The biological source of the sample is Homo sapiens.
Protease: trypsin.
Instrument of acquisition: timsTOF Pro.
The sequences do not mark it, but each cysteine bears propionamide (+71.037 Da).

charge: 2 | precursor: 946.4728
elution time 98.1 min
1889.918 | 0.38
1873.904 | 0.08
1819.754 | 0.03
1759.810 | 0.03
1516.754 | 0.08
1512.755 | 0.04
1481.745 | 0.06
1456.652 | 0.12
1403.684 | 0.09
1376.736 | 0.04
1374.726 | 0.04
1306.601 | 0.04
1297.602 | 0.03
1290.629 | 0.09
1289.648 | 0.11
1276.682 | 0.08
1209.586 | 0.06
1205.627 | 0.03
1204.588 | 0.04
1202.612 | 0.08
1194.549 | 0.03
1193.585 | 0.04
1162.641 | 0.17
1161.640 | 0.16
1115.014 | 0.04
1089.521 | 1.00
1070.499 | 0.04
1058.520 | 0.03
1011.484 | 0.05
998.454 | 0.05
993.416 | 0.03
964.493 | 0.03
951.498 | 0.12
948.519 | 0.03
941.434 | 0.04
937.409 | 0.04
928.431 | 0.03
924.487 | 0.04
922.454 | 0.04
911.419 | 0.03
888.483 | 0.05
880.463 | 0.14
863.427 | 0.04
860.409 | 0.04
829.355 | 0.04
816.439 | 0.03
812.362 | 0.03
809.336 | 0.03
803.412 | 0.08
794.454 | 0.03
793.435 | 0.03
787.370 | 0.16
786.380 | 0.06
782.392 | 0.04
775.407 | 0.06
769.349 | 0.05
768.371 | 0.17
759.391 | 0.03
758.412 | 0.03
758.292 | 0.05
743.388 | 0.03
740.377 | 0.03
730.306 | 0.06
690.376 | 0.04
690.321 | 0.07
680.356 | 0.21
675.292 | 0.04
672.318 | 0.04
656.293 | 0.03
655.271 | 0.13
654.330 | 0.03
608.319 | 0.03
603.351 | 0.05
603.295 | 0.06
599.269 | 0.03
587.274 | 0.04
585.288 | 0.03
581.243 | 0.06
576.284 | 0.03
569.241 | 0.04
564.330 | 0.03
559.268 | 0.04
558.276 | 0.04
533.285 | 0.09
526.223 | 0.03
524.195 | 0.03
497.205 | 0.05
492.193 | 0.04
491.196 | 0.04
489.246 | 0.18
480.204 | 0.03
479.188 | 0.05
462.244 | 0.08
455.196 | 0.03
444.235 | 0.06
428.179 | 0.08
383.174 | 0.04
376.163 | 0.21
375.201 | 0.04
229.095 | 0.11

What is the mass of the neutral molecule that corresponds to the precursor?
1890.931 Da [(m/z − 1.00728) × 2].

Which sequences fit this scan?
NNFLNSLPEEMESLVR (confidence 0.99)

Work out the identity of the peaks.
229.095 b2 | 375.201 internal NFL | 376.163 b3 | 489.246 b4 | 585.288 b5-H2O | 603.295 b5 | 603.351 y5 | 672.318 b6-H2O | 690.321 b6 | 775.407 a7 | 786.380 b7-NH3 | 803.412 b7 | 863.427 y7 | 1011.484 b9-H2O | 1089.521 y9 | 1202.612 y10 | 1289.648 y11 | 1403.684 y12 | 1516.754 y13

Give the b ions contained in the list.
b2, b3, b4, b5, b6 and b7.

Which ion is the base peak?
m/z: 1089.521 | Ion: y9 | Description: the last 9 residues (PEEMESLVR), charge 1+

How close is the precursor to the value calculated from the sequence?
theoretical_mz=946.4646; error=+8.7 ppm.